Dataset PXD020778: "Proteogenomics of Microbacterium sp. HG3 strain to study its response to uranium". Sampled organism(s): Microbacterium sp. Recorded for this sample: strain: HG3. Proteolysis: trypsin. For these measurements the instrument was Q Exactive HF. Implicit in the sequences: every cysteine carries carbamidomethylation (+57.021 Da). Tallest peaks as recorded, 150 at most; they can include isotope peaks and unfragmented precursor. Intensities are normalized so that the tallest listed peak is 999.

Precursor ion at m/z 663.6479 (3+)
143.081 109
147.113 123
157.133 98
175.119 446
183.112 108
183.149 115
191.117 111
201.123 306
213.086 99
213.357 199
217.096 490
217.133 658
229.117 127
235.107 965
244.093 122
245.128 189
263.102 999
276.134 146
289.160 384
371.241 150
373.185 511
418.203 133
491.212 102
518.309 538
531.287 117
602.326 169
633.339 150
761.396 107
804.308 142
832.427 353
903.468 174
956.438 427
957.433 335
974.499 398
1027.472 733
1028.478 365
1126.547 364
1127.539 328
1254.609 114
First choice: FDLDPFQVAGCHALEGGR 99%
PTMs: only the fixed ones
Error: +0.4 ppm
Intensity explained: 67%
Bonds covered: 11 of 17
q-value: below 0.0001
Observed mass: 1987.922 Da
Stretches of unproven order: F1-D2, L3-D4, P5-F6, G10-H12
Interpreted peaks:
175.119	y1
201.123	int(DL-CO)
213.086	int(DP)
217.133	int(PF-CO)
229.117	int(DL)
235.107	a2
245.128	int(PF)
263.102	b2
276.134	int(FQ)
289.160	y3
373.185	int(PFQ)
418.203	y4
491.212	b4
531.287	y5
602.326	y6
956.438	y9
957.433	y9 M+1
1027.472	y10
1028.478	y10 M+1
1126.547	y11
1254.609	y12
Likely also present: GADTDDSAAVIAAAQDFPVR (3+), giving b3 244.093, y3 371.241, y4 518.309, y6 761.396, y7 832.427, y8 903.468, y9 974.499